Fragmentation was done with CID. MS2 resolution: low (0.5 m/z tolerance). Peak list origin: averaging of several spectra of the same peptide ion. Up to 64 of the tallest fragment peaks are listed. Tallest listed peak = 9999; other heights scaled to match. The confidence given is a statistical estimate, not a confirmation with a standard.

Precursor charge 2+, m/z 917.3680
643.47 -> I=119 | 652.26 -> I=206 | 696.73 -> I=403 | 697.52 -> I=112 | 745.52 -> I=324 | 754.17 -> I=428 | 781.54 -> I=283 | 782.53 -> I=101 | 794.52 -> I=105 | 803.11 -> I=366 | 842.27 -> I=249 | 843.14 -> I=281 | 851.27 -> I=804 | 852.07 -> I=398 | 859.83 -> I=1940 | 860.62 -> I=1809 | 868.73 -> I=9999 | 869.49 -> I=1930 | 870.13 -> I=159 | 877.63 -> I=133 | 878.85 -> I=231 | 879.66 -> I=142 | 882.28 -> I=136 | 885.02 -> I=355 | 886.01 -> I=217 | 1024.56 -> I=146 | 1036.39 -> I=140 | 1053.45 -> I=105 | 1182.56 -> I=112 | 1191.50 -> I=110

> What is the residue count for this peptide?
A total of 15 residues.

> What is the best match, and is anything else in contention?
1. NDDANLS(ph)KDENYNNK - 99%

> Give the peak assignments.
ion	m/z
y5	652.26
y6 +E	781.54
y12 2+	745.52
y13 2+ +D	803.11
y12-H3PO4 2+	696.73
y13-H3PO4 2+	754.17
precursor-H3PO4 2+	868.73
y6 iso1	782.53

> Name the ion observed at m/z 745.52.
What appears at m/z 745.52 is y12 2+, namely the last 12 residues (ANLSKDENYNNK), charge 2+.

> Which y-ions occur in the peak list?
y5, y6, y12 and y13.